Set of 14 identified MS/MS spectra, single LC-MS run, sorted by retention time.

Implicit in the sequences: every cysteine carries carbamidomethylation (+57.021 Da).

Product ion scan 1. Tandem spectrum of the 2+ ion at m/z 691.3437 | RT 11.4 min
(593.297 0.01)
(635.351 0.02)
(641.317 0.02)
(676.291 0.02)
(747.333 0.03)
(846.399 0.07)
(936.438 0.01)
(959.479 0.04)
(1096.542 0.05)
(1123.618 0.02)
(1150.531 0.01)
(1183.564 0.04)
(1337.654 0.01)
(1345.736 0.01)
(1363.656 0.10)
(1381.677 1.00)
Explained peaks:
676.291 → y6
747.333 → y7 +A
846.399 → y8 +V
959.479 → y9 +L
1096.542 → y10 +H
1183.564 → y11 +S
635.351 → b6
936.438 → b9 +ADD
1150.531 → b11 +VD
1381.677 → precursor
Putative peptide: TPSHLVADDVDGR
Match probability: 99%
Not ruled out: none close
Calculated mass: 1380.6634 Da
Explained intensity: 88%
Backbone bonds with an ion: 8 of 12
Stretches of unproven order: T1-P2, V10-D11, G12-R13

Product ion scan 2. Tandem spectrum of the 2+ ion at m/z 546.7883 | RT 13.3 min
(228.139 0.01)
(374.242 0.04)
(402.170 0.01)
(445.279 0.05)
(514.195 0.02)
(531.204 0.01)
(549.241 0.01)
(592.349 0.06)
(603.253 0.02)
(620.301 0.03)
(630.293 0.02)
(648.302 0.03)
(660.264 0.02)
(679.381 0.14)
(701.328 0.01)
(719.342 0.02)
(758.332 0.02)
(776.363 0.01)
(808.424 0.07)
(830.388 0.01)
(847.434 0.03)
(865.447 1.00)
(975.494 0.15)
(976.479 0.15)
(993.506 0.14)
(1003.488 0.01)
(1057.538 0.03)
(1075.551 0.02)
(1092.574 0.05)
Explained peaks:
374.242 → y4
445.279 → y5 +A
592.349 → y6 +F
679.381 → y7 +S
808.424 → y8 +E
865.447 → y9 +G
993.506 → y10 +Q
648.302 → b6
719.342 → b7 +A
776.363 → b8 +G
847.434 → y9-H2O
975.494 → y10-H2O
976.479 → y10-NH3
630.293 → b6-H2O
701.328 → b7-H2O
1092.574 → precursor
Putative peptide: VQGESFAGVAK
Match probability: 99%
Not ruled out: none close
Calculated mass: 1091.5611 Da
Explained intensity: 90%
Backbone bonds with an ion: 8 of 10
Stretches of unproven order: V9-K11

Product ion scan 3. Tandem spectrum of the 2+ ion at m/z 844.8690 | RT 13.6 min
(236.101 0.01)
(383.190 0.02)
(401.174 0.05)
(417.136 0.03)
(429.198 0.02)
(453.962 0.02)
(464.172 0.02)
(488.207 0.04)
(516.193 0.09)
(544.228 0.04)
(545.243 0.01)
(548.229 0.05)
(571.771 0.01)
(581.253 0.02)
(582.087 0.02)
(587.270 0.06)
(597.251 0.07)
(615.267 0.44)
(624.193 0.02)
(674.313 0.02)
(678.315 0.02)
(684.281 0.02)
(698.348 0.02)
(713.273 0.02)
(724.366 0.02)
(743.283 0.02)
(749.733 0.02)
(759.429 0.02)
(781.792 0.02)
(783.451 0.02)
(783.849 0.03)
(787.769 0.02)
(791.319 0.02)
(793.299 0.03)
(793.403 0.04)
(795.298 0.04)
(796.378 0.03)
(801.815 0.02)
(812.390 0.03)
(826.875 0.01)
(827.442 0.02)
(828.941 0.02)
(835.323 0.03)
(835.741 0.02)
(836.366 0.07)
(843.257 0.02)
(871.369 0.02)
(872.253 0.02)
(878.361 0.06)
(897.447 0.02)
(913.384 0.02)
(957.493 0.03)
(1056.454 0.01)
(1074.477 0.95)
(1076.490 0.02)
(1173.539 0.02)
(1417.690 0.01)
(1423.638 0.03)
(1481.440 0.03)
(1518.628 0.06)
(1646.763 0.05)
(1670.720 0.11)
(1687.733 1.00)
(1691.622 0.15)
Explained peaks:
548.229 → y4
878.361 → y7 +NSE
1074.477 → y9 +PV
1173.539 → y10 +V
587.270 → y10++
1518.628 → y13 +DDD
401.174 → b4
516.193 → b5 +D
615.267 → b6 +V
1056.454 → y9-H2O
597.251 → b6-H2O
836.366 → precursor-NH3++
Putative peptide: VADDDVPVNSEEDER
Match probability: 90%
Not ruled out: none close
Calculated mass: 1687.7173 Da
Explained intensity: 45%
Backbone bonds with an ion: 6 of 14
Stretches of unproven order: V1-A2, P7-V8, N9-E11, E12-R15

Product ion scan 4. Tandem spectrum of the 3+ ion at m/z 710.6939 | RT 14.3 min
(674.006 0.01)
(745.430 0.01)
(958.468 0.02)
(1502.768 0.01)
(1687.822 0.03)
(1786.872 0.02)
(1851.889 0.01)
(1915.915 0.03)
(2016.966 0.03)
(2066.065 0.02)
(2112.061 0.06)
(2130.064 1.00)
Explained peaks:
745.430 → y6
1687.822 → y14
1786.872 → y15 +V
1915.915 → y16 +E
958.468 → y16++
2016.966 → y17 +T
2130.064 → precursor
Putative peptide: LTEVNAHTEM(ox)DKVTEQIR
Match probability: 90%
Not ruled out: none close
Calculated mass: 2129.0423 Da
Explained intensity: 91%
Backbone bonds with an ion: 5 of 17
Stretches of unproven order: N5-K12, V13-R18

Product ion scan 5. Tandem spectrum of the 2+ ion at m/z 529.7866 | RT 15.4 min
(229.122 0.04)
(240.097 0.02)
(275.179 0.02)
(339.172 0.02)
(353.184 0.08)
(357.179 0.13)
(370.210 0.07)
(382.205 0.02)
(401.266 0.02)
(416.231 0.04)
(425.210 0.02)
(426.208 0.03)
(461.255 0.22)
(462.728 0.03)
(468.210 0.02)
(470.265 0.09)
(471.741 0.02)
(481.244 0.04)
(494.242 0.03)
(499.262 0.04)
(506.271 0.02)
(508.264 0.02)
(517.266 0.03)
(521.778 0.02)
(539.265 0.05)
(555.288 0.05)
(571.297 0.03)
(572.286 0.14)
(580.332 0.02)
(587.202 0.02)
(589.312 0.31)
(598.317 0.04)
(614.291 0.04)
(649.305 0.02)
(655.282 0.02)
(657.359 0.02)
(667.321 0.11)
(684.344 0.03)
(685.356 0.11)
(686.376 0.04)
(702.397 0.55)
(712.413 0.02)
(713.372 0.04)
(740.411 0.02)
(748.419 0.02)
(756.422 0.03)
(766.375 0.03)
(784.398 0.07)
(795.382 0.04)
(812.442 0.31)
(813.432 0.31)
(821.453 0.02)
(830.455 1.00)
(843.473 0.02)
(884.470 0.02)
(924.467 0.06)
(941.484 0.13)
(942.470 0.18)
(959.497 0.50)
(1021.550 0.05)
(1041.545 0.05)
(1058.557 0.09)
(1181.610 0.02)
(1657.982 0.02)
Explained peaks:
461.255 → y3 +WQK
589.312 → y4 +Q
702.397 → y5 +L
830.455 → y6 +Q
959.497 → y7 +E
229.122 → b2 +VE
357.179 → b3 +Q
470.265 → b4 +L
598.317 → b5 +Q
784.398 → b6 +W
572.286 → y4-NH3
813.432 → y6-NH3
941.484 → y7-H2O
942.470 → y7-NH3
471.741 → y7-NH3++
339.172 → b3-H2O
370.210 → int(QLQ)
Putative peptide: VEQLQWQK
Match probability: 99%
Not ruled out: none close
Calculated mass: 1057.5556 Da
Explained intensity: 67%
Backbone bonds with an ion: 6 of 7
Stretches of unproven order: Q7-K8

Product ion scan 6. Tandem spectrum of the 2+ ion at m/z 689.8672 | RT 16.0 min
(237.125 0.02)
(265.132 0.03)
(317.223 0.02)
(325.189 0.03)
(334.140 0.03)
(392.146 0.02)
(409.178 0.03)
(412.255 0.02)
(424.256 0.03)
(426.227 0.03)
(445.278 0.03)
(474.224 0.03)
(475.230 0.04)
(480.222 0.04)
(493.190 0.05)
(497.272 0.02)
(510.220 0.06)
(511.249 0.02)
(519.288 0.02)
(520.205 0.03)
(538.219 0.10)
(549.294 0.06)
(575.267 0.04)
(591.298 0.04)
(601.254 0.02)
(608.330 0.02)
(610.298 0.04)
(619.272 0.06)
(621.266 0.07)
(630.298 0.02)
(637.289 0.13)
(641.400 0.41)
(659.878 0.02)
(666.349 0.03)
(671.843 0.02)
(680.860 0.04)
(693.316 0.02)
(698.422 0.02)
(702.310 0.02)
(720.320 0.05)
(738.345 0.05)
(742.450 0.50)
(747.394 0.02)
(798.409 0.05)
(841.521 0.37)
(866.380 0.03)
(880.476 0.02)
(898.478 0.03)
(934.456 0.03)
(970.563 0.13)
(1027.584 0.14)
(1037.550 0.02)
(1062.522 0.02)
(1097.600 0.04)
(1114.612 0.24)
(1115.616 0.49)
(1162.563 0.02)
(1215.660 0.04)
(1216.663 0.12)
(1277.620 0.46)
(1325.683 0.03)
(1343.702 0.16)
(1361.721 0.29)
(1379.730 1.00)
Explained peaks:
317.223 → y3 +VAK
445.278 → y4 +Q
641.400 → y6 +PV
742.450 → y7 +T
841.521 → y8 +V
970.563 → y9 +E
1027.584 → y10 +G
1114.612 → y11 +S
1215.660 → y12 +T
608.330 → y12++
409.178 → b4
538.219 → b5 +E
637.289 → b6 +V
738.345 → b7 +T
934.456 → b9 +PV
1062.522 → b10 +Q
412.255 → y8-H2O++
1097.600 → y11-NH3
549.294 → y11-NH3++
334.140 → b3-H2O
520.205 → b5-H2O
619.272 → b6-H2O
720.320 → b7-H2O
237.125 → a2
510.220 → a5
680.860 → precursor-H2O++
325.189 → int(PVQ)
424.256 → int(PVQV)
Putative peptide: YTSGEVTPVQVAK
Match probability: 99%
Not ruled out: none close
Calculated mass: 1377.7140 Da
Explained intensity: 45%
Backbone bonds with an ion: 9 of 12
Stretches of unproven order: P8-V9, V11-K13

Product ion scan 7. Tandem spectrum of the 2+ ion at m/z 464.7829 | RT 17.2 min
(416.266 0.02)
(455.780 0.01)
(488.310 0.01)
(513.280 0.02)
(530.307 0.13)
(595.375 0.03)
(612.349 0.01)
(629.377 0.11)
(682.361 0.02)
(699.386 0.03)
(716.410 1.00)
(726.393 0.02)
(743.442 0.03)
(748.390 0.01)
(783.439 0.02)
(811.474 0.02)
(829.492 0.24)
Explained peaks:
416.266 → y3 +IQR
530.307 → y4 +N
629.377 → y5 +V
716.410 → y6 +S
829.492 → y7 +L
513.280 → y4-NH3
612.349 → y5-NH3
699.386 → y6-NH3
811.474 → y7-H2O
455.780 → precursor-H2O++
Putative peptide: VLSVNIQR
Match probability: 99%
Not ruled out: none close
Calculated mass: 927.5502 Da
Explained intensity: 91%
Backbone bonds with an ion: 5 of 7
Stretches of unproven order: I6-R8

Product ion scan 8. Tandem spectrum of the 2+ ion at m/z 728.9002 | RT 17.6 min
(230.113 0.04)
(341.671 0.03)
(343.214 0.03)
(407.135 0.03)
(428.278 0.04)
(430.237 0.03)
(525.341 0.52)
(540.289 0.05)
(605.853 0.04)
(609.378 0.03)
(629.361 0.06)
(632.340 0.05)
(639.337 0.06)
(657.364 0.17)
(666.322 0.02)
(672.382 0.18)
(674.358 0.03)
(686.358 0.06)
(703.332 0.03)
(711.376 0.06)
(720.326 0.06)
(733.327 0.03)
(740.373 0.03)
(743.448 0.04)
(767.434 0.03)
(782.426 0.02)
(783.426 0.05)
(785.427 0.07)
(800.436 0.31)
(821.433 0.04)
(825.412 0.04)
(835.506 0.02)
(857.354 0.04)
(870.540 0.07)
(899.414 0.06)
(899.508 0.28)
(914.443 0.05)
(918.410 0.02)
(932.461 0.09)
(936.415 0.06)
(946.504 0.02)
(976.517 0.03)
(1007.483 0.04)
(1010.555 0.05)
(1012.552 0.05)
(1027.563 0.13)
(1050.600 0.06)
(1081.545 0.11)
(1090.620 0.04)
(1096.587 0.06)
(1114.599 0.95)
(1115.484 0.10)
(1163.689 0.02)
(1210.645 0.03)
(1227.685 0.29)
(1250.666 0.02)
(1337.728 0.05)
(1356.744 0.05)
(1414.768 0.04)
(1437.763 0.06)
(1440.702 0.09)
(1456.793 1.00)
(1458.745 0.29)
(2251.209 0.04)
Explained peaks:
525.341 → y5
672.382 → y6 +M(ox)
800.436 → y7 +Q
899.508 → y8 +V
1027.563 → y9 +Q
1114.599 → y10 +S
1227.685 → y11 +I
230.113 → b2 +TQ
430.237 → b4 +IS
657.364 → b6 +QV
785.427 → b7 +Q
932.461 → b8 +M(ox)
783.426 → y7-NH3
835.506 → y8-CH4SO
1010.555 → y9-NH3
1050.600 → y10-CH4SO
1096.587 → y10-H2O
1163.689 → y11-CH4SO
1210.645 → y11-NH3
1337.728 → y12-H2O
540.289 → b5-H2O
639.337 → b6-H2O
914.443 → b8-H2O
1456.793 → precursor
Putative peptide: TQISQVQM(ox)PPAIK
Match probability: 99%
Not ruled out: none close
Calculated mass: 1455.7756 Da
Explained intensity: 69%
Backbone bonds with an ion: 7 of 12
Stretches of unproven order: T1-Q2, P9-K13

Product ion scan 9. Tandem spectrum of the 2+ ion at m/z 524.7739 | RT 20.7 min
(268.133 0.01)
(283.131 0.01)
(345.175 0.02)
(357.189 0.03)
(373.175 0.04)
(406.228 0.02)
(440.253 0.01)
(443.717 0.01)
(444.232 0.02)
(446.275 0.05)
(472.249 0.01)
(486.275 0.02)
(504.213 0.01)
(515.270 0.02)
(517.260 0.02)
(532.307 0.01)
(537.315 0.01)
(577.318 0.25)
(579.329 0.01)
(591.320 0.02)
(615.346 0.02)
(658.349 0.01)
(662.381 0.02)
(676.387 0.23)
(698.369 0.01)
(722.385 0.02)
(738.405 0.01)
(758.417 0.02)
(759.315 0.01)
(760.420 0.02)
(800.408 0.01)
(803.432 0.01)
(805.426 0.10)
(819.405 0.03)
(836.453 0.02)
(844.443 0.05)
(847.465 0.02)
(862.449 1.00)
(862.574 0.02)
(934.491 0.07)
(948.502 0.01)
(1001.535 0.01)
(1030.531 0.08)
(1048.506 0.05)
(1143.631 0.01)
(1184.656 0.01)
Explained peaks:
446.275 → y4
577.318 → y5 +M
676.387 → y6 +V
805.426 → y7 +E
862.449 → y8 +G
373.175 → b4
472.249 → b5 +V
844.443 → y8-H2O
Putative peptide: SVGEVMSIAR
Match probability: 90%
Not ruled out: none close
Calculated mass: 1047.5383 Da
Explained intensity: 69%
Backbone bonds with an ion: 5 of 9
Stretches of unproven order: S1-V2, S7-R10

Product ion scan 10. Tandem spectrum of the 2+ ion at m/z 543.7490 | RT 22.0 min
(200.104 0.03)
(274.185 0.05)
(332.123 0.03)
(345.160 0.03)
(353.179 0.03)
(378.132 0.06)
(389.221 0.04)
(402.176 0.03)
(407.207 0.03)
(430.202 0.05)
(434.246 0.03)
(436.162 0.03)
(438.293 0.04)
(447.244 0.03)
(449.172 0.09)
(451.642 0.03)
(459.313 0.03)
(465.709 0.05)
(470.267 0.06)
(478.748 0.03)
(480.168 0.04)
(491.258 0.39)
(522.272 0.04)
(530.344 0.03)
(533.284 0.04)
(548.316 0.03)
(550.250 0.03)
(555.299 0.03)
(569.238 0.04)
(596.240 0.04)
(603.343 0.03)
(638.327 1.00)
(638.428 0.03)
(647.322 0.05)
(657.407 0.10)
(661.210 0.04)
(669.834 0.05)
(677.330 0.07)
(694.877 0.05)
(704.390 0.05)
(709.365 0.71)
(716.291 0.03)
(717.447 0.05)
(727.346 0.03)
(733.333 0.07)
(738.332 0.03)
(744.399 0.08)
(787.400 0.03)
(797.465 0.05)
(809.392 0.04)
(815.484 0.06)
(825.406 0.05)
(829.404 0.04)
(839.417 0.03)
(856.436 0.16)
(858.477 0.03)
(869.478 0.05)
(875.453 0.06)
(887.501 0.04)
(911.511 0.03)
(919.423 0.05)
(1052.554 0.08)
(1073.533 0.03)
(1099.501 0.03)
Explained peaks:
434.246 → y4
491.258 → y5 +G
638.327 → y6 +F
709.365 → y7 +A
856.436 → y8 +F
378.132 → b3 +DDF
449.172 → b4 +A
596.240 → b5 +F
839.417 → y8-NH3
Putative peptide: DDFAFGSATR
Match probability: 90%
Not ruled out: none close
Calculated mass: 1085.4778 Da
Explained intensity: 52%
Backbone bonds with an ion: 5 of 9
Stretches of unproven order: S7-R10

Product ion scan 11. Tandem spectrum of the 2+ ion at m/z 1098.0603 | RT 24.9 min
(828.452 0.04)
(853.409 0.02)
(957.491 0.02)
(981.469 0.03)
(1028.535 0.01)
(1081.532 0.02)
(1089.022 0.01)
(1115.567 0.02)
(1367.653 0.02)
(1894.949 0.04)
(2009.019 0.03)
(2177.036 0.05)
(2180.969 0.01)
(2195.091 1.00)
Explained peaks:
828.452 → y7
957.491 → y8 +E
1028.535 → y9 +A
1115.567 → y10 +S
2009.019 → y18
853.409 → b8
981.469 → b9 +Q
1367.653 → b13
2195.091 → precursor
Putative peptide: ADLPAEQQQVSAEPDIEVQK
Match probability: 90%
Not ruled out: none close
Calculated mass: 2194.0754 Da
Explained intensity: 90%
Backbone bonds with an ion: 7 of 19
Stretches of unproven order: A1-D2, L3-Q8, P14-K20

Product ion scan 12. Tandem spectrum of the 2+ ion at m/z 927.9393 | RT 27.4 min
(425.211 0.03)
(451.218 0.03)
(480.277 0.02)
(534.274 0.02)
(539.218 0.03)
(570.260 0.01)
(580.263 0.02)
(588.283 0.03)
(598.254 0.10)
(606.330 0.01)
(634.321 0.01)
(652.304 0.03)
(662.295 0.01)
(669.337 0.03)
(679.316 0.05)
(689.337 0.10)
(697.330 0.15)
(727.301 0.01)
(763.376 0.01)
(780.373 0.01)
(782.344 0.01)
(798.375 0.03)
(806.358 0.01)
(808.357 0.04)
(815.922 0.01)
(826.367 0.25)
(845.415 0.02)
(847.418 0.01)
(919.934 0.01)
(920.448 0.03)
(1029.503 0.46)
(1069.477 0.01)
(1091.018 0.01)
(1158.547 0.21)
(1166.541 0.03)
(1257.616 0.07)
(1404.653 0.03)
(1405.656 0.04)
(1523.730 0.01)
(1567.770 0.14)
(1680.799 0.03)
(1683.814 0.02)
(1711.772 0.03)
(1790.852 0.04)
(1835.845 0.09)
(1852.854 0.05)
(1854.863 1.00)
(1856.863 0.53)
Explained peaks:
425.211 → y3 +SYR
588.283 → y4 +Y
689.337 → y5 +T
845.415 → y7 +GV
1029.503 → y9 +PS
1158.547 → y10 +E
1257.616 → y11 +V
1404.653 → y12 +M(ox)
1680.799 → y14 +LY
451.218 → b4
598.254 → b5 +M(ox)
697.330 → b6 +V
826.367 → b7 +E
1166.541 → b11
570.260 → y4-H2O
679.316 → b6-H2O
808.357 → b7-H2O
798.375 → a7
1854.863 → precursor
539.218 → int(YM(ox)VE)
1405.656 → y12 13C
Putative peptide: SSLYM(ox)VEPSGVTYSYR
Match probability: 99%
Not ruled out: none close
Calculated mass: 1853.8506 Da
Explained intensity: 69%
Backbone bonds with an ion: 9 of 15
Stretches of unproven order: L3-Y4, P8-S9, G10-V11, S14-R16

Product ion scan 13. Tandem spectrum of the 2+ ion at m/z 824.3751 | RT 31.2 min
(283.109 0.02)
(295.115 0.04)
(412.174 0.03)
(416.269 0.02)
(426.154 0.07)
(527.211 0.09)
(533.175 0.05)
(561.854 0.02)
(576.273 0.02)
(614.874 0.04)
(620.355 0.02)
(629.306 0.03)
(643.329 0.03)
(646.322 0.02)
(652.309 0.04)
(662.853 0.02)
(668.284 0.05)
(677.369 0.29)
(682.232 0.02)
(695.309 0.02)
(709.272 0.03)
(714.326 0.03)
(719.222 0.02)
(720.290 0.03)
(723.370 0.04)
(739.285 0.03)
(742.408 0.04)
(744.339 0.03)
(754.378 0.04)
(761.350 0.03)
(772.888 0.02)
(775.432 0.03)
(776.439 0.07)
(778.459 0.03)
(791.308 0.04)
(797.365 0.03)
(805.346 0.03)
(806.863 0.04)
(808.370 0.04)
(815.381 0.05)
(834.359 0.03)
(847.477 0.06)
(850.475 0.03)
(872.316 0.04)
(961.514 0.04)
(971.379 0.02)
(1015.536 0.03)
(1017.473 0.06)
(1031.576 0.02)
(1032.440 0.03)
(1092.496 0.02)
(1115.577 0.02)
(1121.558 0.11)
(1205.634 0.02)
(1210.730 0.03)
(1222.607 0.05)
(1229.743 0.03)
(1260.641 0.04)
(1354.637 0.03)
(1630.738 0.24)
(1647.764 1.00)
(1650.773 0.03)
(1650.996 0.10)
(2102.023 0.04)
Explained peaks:
416.269 → y3 +LQR
620.355 → y5 +GF
677.369 → y6 +G
776.439 → y7 +V
847.477 → y8 +A
961.514 → y9 +N
1121.558 → y10 +C
1222.607 → y11 +T
295.115 → b2 +M(ox)F
426.154 → b3 +M
527.211 → b4 +T
872.316 → b7 +CNA
971.379 → b8 +V
815.381 → precursor-H2O++
Putative peptide: M(ox)FMTCNAVGGFLQR
Match probability: 90%
Not ruled out: MFM(ox)TCNAVGGFLQR (5%)
The fragments leave the site open.
Calculated mass: 1646.7367 Da
Explained intensity: 26%
Backbone bonds with an ion: 9 of 13
Stretches of unproven order: M1-F2, G10-F11, L12-R14

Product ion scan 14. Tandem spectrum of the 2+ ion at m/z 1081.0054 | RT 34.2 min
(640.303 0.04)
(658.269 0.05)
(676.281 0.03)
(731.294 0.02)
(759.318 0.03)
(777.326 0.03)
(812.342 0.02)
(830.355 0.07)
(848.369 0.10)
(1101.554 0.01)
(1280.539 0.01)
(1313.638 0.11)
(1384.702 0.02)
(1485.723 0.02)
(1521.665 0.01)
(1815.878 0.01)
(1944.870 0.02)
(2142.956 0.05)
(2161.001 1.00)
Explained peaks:
1101.554 → y10
1313.638 → y12 +PD
1485.723 → y14 +TA
1815.878 → y18
676.281 → b7
777.326 → b8 +T
848.369 → b9 +A
1280.539 → b13
1521.665 → b15 +QL
658.269 → b7-H2O
759.318 → b8-H2O
830.355 → b9-H2O
2161.001 → precursor
Putative peptide: TDESGSVTAPDGYQLGGFFGR
Match probability: 90%
Not ruled out: none close
Calculated mass: 2159.9760 Da
Explained intensity: 90%
Backbone bonds with an ion: 7 of 20
Stretches of unproven order: T1-E3, S4-V7, P10-D11, G12-Y13, Q14-L15, G16-R21

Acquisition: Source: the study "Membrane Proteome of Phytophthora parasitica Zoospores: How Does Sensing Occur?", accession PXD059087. The sample was taken from Phytophthora nicotianae. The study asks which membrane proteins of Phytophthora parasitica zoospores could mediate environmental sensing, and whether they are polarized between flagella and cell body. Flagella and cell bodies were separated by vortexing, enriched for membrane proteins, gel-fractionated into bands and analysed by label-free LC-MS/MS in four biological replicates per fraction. Sample conditions: material: zoospore flagella membrane fraction; time: zoospore stage; medium: V8 liquid medium, then 2% water agar for 7 days, zoospores released in water; extract: membrane-enriched (Mem-PER), SDS-PAGE gel band in-gel tryptic digest. The digest was prepared with trypsin. Instrument of acquisition: timsTOF Pro.